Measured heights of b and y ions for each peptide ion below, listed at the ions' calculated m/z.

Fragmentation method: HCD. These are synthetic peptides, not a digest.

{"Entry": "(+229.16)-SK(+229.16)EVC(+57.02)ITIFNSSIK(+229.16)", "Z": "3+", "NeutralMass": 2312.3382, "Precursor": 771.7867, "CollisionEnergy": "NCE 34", "mz": [376.276, 402.255, 451.789, 489.360, 531.805, 576.392, 588.347, 638.870, 663.424, 695.412, 768.947, 777.467, 803.503, 825.968, 869.484, 902.571, 913.000, 924.535, 969.542, 1037.619, 1062.602, 1138.667, 1175.686, 1251.751, 1276.734, 1389.818], "intensity": [0.35, 0.12, 0.12, 0.16, 0.48, 0.23, 0.36, 1.00, 0.25, 0.43, 0.20, 0.32, 0.03, 0.13, 0.05, 0.02, 0.02, 0.30, 0.02, 0.07, 0.03, 0.06, 0.02, 0.01, 0.02, 0.01], "assignment": ["y1", "b3++", "b4++", "y2", "b5++", "y3", "b6++", "b7++", "y4", "b8++", "b9++", "y5", "b3", "b10++", "b11++", "b4", "b12++", "y6", "b13++", "y7", "b5", "y8", "b6", "y9", "b7", "b8"]}

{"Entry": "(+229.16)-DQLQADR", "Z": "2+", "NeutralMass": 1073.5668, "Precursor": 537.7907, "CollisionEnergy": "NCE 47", "mz": [175.119, 290.146, 345.197, 361.183, 473.256, 489.242, 586.340, 602.326, 714.398, 730.384, 900.462], "intensity": [1.00, 0.04, 0.31, 0.07, 0.68, 0.04, 0.24, 0.04, 0.16, 0.27, 0.07], "assignment": ["y1", "y2", "b1", "y3", "b2", "y4", "b3", "y5", "b4", "y6", "b6"]}

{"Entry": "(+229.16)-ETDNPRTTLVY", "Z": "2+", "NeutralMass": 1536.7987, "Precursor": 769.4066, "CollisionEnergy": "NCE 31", "mz": [182.081, 281.150, 359.213, 460.260, 471.746, 522.270, 572.793, 575.287, 629.335, 678.870, 689.330, 849.483, 963.526, 1078.553, 1179.600, 1257.664], "intensity": [0.04, 0.07, 0.19, 0.04, 0.13, 0.05, 0.10, 0.94, 0.41, 0.73, 0.47, 0.28, 1.00, 0.09, 0.29, 0.05], "assignment": ["y1", "y2", "b1", "b2", "b6++", "b7++", "b8++", "b3", "b9++", "b10++", "b4", "y7", "y8", "y9", "y10", "b9"]}

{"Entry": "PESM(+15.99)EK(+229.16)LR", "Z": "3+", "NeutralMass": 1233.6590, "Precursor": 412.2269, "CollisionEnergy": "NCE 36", "mz": [175.119, 227.103, 288.203, 314.135, 323.234, 387.755, 461.273, 504.789, 569.310], "intensity": [1.00, 0.43, 0.10, 0.10, 0.52, 0.29, 0.05, 0.48, 0.52], "assignment": ["y1", "b2", "y2", "b3", "y3++", "y4++", "y5++", "y6++", "y7++"]}

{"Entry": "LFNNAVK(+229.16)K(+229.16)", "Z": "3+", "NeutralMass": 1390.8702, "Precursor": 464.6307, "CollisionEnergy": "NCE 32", "mz": [261.160, 367.270, 375.203, 376.276, 416.805, 452.323, 509.345, 560.283, 566.366, 639.900, 733.534], "intensity": [0.13, 0.43, 0.02, 0.23, 0.53, 0.38, 0.41, 0.01, 1.00, 0.15, 0.02], "assignment": ["b2", "y2++", "b3", "y1", "y3++", "y4++", "y5++", "b5", "y6++", "y7++", "y2"]}

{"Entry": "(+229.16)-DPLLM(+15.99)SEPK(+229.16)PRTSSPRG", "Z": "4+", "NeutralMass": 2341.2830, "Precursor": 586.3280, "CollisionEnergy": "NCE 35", "mz": [345.197, 429.233, 437.928, 442.250, 480.942, 503.257, 509.953, 555.334, 558.965, 604.305, 656.388, 666.705, 668.418, 672.040, 720.910, 756.424, 764.426, 837.943], "intensity": [0.52, 0.07, 1.00, 0.24, 0.07, 0.05, 0.07, 0.67, 0.02, 0.05, 0.40, 0.12, 0.29, 0.02, 0.02, 0.07, 0.17, 0.05], "assignment": ["b1", "y8++", "y10+++", "b2", "y11+++", "y5", "y12+++", "b3", "y13+++", "y6", "y10++", "y16+++", "b4", "b14+++", "y11++", "b16+++", "y12++", "y13++"]}

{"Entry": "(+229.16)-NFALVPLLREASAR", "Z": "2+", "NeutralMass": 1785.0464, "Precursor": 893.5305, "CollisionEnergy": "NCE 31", "mz": [175.119, 246.156, 333.188, 344.213, 404.225, 491.282, 506.799, 533.268, 562.319, 648.393, 675.403, 691.922, 721.928, 770.956, 774.471, 802.453, 806.475, 871.524, 984.608, 1012.590, 1111.658, 1224.742, 1253.793, 1295.779, 1382.836, 1442.848, 1611.942], "intensity": [0.72, 0.03, 0.04, 0.38, 0.57, 0.35, 0.04, 0.14, 0.45, 0.06, 0.68, 0.03, 0.09, 0.10, 1.00, 0.07, 0.23, 0.14, 0.07, 0.48, 0.19, 0.12, 0.11, 0.11, 0.29, 0.05, 0.27], "assignment": ["y1", "y2", "y3", "b1", "y4", "b2", "y9++", "y5", "b3", "y12++", "b4", "b10++", "y13++", "b12++", "b5", "y7", "b13++", "b6", "b7", "y9", "y10", "y11", "b9", "y12", "b10", "y13", "b13"]}